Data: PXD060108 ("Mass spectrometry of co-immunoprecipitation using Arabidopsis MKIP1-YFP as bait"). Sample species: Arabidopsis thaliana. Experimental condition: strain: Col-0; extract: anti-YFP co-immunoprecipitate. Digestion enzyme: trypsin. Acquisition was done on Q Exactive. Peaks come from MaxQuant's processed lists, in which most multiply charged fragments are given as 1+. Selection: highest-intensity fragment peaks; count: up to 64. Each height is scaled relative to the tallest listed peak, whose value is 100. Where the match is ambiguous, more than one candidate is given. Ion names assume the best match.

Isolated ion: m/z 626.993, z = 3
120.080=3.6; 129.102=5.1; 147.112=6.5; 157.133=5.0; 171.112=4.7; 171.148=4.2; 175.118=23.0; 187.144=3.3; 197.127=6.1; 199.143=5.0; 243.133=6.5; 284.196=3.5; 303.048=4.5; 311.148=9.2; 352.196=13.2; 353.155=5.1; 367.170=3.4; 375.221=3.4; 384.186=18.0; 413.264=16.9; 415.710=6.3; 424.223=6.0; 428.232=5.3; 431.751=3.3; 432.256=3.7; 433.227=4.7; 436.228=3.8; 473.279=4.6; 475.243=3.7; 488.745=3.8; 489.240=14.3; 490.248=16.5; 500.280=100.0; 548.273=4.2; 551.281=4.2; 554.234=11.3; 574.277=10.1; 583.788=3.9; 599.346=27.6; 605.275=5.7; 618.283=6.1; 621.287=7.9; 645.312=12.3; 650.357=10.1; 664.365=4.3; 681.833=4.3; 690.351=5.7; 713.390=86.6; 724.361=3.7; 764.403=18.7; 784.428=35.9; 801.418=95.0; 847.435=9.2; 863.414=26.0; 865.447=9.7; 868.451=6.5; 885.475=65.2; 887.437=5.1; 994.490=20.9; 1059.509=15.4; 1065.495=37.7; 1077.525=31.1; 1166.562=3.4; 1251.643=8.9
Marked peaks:
171.112	internal GL
171.148	internal VV-CO
175.118	y1
187.144	a2
197.127	b2-H2O
199.143	internal VV
352.196	b3
384.186	y3-NH3
424.223	b8-H2O²⁺
433.227	b8²⁺
436.228	internal HGLQ
488.745	b9-H2O²⁺
489.240	b9-NH3²⁺
500.280	y4
548.273	b10²⁺
583.788	b11²⁺
599.346	y5
650.357	b6
681.833	b13-NH3²⁺
690.351	b13²⁺
713.390	y6
764.403	b7
784.428	y7
847.435	b8-H2O
865.447	b8
868.451	y8-NH3
885.475	y8
994.490	b9
1077.525	b10-H2O
1166.562	b11
Best hit: TLHGLQNTETANVVPER (0.99)
Modifications: none
Elemental formula: C79H131N25O28
Calculated mass: 1877.9595 Da
Matched intensity: 60%
Bonds covered: 10 of 16
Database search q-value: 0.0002
Measured neutral mass: 1877.957 Da